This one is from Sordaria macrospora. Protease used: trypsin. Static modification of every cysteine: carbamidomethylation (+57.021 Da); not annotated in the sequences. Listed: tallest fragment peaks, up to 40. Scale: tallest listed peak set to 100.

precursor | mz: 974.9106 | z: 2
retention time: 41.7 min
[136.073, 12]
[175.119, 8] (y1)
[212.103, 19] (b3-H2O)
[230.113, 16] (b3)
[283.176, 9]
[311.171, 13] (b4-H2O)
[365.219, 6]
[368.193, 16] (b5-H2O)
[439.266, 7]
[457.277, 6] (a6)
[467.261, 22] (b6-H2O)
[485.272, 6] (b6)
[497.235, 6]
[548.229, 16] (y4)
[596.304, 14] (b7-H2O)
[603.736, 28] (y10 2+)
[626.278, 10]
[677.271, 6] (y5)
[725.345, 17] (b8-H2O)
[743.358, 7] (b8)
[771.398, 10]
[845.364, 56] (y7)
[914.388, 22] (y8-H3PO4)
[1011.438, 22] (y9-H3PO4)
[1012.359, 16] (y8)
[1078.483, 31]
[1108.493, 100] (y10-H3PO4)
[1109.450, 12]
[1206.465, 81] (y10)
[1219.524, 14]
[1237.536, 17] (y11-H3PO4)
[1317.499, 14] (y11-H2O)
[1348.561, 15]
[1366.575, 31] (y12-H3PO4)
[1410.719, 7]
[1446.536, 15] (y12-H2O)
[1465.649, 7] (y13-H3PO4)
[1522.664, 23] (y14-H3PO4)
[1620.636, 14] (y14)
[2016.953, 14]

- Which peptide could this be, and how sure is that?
    GATVGVEEPPS(ph)PAEEEDR	99%

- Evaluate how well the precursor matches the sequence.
  Error in ppm: -1.7 (calculated m/z 974.9122).

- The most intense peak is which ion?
  The signal at m/z 1108.493 is annotated y10-H3PO4: the last 10 residues (PPSPAEEEDR), charge 1+ after loss of phosphoric acid.

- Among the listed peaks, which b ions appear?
  b3, b6 and b8.